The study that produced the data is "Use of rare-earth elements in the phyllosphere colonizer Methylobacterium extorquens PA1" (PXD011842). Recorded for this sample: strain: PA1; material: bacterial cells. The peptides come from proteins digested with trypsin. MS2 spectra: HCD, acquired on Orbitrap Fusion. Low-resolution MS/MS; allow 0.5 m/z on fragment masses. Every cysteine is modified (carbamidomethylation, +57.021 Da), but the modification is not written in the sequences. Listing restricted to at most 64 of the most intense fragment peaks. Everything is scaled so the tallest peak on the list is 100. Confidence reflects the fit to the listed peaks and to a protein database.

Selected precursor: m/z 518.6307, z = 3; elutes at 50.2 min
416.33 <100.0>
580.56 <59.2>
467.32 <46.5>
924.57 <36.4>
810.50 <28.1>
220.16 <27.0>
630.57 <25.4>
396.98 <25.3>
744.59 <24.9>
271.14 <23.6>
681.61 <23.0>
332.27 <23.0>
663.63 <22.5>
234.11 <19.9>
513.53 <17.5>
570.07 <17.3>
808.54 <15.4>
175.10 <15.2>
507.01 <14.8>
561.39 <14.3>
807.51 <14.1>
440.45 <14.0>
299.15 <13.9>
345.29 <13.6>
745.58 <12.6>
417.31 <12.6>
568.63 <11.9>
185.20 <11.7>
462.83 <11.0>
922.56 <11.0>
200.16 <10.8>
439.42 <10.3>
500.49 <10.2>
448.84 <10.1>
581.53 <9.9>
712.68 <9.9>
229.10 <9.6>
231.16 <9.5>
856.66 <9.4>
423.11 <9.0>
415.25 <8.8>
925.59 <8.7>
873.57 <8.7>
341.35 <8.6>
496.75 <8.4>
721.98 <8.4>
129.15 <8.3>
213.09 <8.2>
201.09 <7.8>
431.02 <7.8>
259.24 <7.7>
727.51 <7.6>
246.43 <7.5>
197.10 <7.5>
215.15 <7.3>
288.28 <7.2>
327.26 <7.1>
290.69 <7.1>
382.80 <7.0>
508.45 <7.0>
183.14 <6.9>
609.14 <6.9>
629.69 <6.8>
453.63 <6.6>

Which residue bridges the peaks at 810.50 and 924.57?
Gap of 114.07 observed, consistent with residue mass 114.04 for asparagine (N).

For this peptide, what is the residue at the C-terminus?
Arginine, written R.

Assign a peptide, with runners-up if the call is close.
RNPVLTENITGLAR - 99%

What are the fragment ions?
175.10	y1
246.43	y2
416.33	y4
259.24	y5(2+)
630.57	y6
744.59	y7
873.57	y8
271.14	b2
467.32	b4
234.11	b4(2+)
580.56	b5
290.69	b5(2+)
810.50	b7
924.57	b8
462.83	b8(2+)
570.07	b10(2+)
727.51	y7-NH3
396.98	b7-H2O(2+)
129.15	a1
341.35	b6(2+) or y3-H2O
681.61	b6 or b13-H2O(2+)
417.31	y4 13C
581.53	b5 13C
745.58	y7 13C
925.59	b8 13C